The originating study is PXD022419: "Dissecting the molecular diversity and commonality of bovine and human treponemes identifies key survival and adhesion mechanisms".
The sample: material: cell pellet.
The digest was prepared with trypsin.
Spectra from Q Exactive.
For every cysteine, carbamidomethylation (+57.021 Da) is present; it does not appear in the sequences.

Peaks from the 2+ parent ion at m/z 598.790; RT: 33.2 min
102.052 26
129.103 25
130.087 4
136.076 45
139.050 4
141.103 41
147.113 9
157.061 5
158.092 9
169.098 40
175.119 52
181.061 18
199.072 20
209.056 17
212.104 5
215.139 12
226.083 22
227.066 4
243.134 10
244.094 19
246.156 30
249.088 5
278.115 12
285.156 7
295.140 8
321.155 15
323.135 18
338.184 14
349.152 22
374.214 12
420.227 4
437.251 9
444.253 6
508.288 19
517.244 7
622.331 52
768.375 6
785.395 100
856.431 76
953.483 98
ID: ENPAYNAVYR [99%]
Modifications: none | Calculated monoisotopic mass: 1195.5622 Da | Backbone bonds with an ion: 8 of 9 | Protein: Tetratricopeptide repeat protein (HMPREF9195_01450, A0AA87TER6) | Residues: 51-60
Peak annotations: 136.076 imm Y; 141.103 int PA-28; 158.092 y1-17; 169.098 int PA; 175.119 y1; 212.104 int NP; 226.083 b2-18; 227.066 b2-17; 244.094 b2; 278.115 int YN; 285.156 int NAV; 321.155 y2-17; 323.135 b3-18; 338.184 y2; 349.152 int AYN; 420.227 y3-17; 437.251 y3; 508.288 y4; 517.244 int PAYNA; 622.331 y5; 768.375 y6-17; 785.395 y6; 856.431 y7; 953.483 y8